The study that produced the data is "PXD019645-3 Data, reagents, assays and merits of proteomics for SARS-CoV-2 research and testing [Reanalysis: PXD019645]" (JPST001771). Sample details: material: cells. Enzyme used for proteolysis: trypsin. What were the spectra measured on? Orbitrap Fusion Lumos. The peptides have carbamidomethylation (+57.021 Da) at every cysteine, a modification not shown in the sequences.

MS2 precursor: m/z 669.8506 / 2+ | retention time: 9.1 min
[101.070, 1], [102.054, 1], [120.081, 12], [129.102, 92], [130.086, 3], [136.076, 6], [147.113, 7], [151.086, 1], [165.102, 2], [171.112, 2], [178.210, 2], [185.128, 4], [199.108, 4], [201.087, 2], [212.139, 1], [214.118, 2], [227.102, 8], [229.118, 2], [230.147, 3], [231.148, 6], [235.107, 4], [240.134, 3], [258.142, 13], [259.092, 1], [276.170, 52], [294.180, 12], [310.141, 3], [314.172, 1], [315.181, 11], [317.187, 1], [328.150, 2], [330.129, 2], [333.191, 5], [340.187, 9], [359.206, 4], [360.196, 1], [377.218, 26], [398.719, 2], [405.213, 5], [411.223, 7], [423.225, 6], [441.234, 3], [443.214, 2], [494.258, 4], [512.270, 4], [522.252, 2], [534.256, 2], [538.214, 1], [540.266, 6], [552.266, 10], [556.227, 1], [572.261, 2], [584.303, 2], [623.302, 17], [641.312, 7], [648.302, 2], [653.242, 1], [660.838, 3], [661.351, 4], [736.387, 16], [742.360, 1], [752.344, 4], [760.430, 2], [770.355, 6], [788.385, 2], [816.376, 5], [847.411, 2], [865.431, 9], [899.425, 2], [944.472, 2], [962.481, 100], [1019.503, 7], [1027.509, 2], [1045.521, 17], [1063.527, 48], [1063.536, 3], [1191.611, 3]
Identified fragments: y1 +K at 147.113, y2 +F at 294.180, y3 +E at 423.225, y4 +E at 552.266, y5 +A at 623.302, y6 +L at 736.387, y7 +E at 865.431, y8 +P at 962.481, y9 +T at 1063.527, b2 +FK at 276.170, b3 +T at 377.218, b9 at 1045.521, y1-H2O at 129.102, y1-NH3 at 130.086, y3-H2O at 405.213, y4-H2O at 534.256, y7-H2O at 847.411, y8-H2O at 944.472, b3-H2O at 359.206, b9-H2O at 1027.509, precursor-H2O++ at 660.838, int. TP-CO at 171.112, int. LA at 185.128, int. TP at 199.108, int. AE at 201.087, int. KT-H2O at 212.139, int. PE at 227.102, int. KT at 230.147, int. EE at 259.092, int. TPE-H2O at 310.141, int. ELA at 314.172, int. TPE at 328.150, int. AEE at 330.129, int. PEL at 340.187, int. PELA at 411.223, int. TPEL at 441.234, int. ELAE at 443.214, int. PELAE at 540.266, E immonium at 102.054, F immonium at 120.081
Best match: FKTPELAEEFK
P(correct): 0.99
Lower-ranked matches: none in contention
Chemical formula: C63H95N13O19 | Calculated mass: 1337.6867 Da | Order not fixed by the main ion series: F1-K2